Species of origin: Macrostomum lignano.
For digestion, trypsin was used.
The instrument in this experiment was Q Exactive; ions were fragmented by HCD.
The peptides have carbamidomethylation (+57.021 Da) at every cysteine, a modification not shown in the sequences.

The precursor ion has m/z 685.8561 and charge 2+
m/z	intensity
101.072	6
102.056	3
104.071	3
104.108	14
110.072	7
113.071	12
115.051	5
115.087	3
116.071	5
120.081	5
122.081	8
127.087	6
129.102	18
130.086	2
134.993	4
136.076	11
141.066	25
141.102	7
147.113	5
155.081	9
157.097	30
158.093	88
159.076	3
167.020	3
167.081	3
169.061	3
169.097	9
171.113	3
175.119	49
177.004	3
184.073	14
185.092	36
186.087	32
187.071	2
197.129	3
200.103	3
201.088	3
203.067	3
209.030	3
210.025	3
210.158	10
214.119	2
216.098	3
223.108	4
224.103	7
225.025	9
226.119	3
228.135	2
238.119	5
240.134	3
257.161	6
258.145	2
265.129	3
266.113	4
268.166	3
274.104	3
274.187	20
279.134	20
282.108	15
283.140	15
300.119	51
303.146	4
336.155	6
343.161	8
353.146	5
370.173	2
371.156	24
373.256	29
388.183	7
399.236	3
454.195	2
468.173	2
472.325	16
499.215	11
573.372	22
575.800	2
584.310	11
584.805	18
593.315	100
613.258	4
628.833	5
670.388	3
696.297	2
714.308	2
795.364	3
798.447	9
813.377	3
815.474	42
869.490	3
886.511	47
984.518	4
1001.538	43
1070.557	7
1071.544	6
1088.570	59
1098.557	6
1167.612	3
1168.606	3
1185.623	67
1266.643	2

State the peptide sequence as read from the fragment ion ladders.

The precursor appears at m/z 685.8561 with charge 2+; its neutral mass is 1369.698 Da.

y series (read from the C-terminus; start 19.018, water plus a proton):
y1 175.119: +156.101 = R
y2 274.187: +99.068 = V
y3 373.256: +99.069 = V
y4 472.325: +99.069 = V
y5 573.372: +101.047 = T
y7 815.474: +242.102 = a mass that would fit N + Q
y8 886.511: +71.037 = A
y9 1001.538: +115.027 = D
y10 1088.570: +87.032 = S
y11 1185.623: +97.053 = P
Mass difference, last y ion to MH+: 185.08 = a mass that would fit A + N, or G + Q

Reading from the N-terminal end, the b series starts at a proton (1.007):
b2 186.087: +185.080 = a mass that would fit A + N, or G + Q
b3 283.140: +97.053 = P
b4 370.173: +87.033 = S

These steps get as far as <185.080>PSDA<242.102>TVVVR, leaving the gaps open.

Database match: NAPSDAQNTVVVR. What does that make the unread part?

- NA: calculated 185.080, observed 185.080
- QN: calculated 242.102, observed 242.102
Calculated mass 1369.695 Da; observed 1369.698 Da.

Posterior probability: 99%
Fragment ions:
* 101.072 = imm(Q)
* 141.102 = int AP-CO
* 157.097 = int PS-CO
* 158.093 = a2
* 159.076 = int DA-CO
* 167.081 = int PS-H2O
* 169.061 = b2-NH3
* 169.097 = int AP
* 175.119 = y1
* 185.092 = int PS
* 186.087 = b2
* 187.071 = int DA
* 200.103 = int AQ
* 203.067 = int SD
* 216.098 = int NT
* 257.161 = y2-NH3
* 265.129 = b3-H2O
* 266.113 = b3-NH3
* 274.104 = int SDA
* 274.187 = y2
* 282.108 = int PSD-H2O
* 283.140 = b3
* 300.119 = int PSD
* 353.146 = b4-NH3
* 370.173 = b4
* 371.156 = int APSD
* 373.256 = y3
* 399.236 = y7-H2O²⁺
* 468.173 = b5-NH3
* 472.325 = y4
* 499.215 = int PSDAQ
* 573.372 = y5
* 584.310 = y11-H2O²⁺
* 584.805 = y11-NH3²⁺
* 593.315 = y11²⁺
* 613.258 = int PSDAQN
* 628.833 = y12²⁺
* 670.388 = y6-NH3
* 798.447 = y7-NH3
* 815.474 = y7
* 869.490 = y8-NH3
* 886.511 = y8
* 984.518 = y9-NH3
* 1001.538 = y9
* 1070.557 = y10-H2O
* 1071.544 = y10-NH3
* 1088.570 = y10
* 1167.612 = y11-H2O
* 1168.606 = y11-NH3
* 1185.623 = y11